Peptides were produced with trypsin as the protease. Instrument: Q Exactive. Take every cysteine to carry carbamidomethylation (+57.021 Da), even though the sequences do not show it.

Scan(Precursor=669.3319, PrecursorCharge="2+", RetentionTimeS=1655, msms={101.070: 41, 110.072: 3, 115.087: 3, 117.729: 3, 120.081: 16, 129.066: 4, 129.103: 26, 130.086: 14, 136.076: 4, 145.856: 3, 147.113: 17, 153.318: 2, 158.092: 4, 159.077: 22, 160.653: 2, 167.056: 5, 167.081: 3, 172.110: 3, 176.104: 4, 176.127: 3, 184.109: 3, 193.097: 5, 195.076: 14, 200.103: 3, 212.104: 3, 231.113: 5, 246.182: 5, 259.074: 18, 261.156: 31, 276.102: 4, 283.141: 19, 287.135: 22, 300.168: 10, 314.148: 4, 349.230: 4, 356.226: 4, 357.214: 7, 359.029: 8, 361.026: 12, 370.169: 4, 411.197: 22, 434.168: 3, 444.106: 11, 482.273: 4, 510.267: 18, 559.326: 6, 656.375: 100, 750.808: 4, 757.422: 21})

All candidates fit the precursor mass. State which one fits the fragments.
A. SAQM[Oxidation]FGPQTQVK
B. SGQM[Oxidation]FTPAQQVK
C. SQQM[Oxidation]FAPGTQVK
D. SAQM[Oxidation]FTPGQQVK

Choice D, SAQM[Oxidation]FTPGQQVK. How many b and y ions match? 6 for A, 2 for B, 2 for C and 8 for D.

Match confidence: near certain
What each peak is: 147.113 is y1 | 246.182 is y2 | 559.326 is y5 | 656.375 is y6 | 757.422 is y7 | 159.077 is b2 | 287.135 is b3 | 434.168 is b4 | 129.103 is y1-H2O | 130.086 is y1-NH3 | 357.214 is y3-NH3 | 172.110 is int. AQ-CO | 200.103 is int. AQ | 276.102 is int. QM[Oxidation] | 283.141 is int. PGQ | 314.148 is int. GQQ | 411.197 is int. PGQQ | 510.267 is int. PGQQV | 101.070 is imm. Q | 120.081 is imm. F